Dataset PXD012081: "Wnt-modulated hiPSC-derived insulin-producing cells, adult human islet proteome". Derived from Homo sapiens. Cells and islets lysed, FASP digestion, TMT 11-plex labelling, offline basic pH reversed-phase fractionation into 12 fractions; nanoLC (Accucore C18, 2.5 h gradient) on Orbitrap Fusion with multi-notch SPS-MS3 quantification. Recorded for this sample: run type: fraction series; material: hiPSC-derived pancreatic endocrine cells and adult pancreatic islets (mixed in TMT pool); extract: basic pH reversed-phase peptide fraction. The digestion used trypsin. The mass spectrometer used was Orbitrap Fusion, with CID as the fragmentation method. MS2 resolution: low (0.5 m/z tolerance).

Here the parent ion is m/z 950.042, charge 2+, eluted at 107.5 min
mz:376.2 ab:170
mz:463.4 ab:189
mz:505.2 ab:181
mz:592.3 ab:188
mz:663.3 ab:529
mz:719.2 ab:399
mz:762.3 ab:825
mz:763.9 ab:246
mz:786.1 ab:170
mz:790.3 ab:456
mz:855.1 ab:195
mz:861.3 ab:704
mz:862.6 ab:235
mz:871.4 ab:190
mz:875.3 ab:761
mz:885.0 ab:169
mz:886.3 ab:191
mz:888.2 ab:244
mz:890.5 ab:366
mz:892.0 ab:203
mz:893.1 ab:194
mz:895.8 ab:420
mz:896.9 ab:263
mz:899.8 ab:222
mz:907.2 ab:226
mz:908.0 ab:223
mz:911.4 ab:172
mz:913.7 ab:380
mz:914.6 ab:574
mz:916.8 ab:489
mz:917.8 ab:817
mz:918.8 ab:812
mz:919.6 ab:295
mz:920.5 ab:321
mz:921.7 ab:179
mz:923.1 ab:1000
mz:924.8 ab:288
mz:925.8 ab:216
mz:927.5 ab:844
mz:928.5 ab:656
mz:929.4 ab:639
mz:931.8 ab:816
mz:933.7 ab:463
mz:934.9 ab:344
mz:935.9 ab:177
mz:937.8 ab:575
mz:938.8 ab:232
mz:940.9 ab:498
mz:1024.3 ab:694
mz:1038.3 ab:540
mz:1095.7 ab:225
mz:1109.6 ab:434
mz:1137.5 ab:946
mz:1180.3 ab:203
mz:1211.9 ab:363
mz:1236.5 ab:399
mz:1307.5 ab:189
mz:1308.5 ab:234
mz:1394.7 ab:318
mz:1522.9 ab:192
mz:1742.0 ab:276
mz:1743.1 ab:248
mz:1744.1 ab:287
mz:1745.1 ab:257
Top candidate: [+229.1629]-FQSAVLYAAQQSK[+229.1629]
P(correct): 99%
Close rivals: none found
Elemental formula: C81[13C]8H141N19[15N]2O24
Calculated monoisotopic mass: 1898.0667 Da
Backbone bonds with an ion: 10 of 12
From protein: Beta-mannosidase (MANBA, O00462)
Species: Homo sapiens
Measured neutral mass: 1898.069 Da
Marked peaks:
  376.2 y1
  505.2 b2
  592.3 b3
  663.3 b4
  719.2 y4
  762.3 b5
  790.3 y5
  861.3 y6
  875.3 b6
  940.9 prec-H2O++
  1024.3 y7
  1038.3 b7
  1109.6 b8
  1137.5 y8
  1180.3 b9
  1236.5 y9
  1307.5 y10
  1308.5 b10
  1394.7 y11